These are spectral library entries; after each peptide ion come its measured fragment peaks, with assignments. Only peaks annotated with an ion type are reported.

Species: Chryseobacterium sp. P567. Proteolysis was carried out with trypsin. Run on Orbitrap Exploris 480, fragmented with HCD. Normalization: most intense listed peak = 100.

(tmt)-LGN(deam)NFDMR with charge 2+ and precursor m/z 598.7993
112.087 2 imm(R-NH3)
120.081 8 imm(F)
158.092 6 y1-NH3
175.119 20 y1
230.170 22 tag ion
289.133 8 y2-NH3
306.159 100 y2
315.259 7 a1
343.254 9 b1
400.275 6 b2
404.158 2 y3-NH3
515.302 40 b3
629.345 13 b4
665.271 3 y5-NH3
682.297 27 y5
748.417 3 a5
776.413 4 b5
779.312 2 y6-H2O
797.323 3 y6
854.344 7 y7
874.413 2 b6-NH3
891.439 45 b6
Assignment confidence: firm, 99%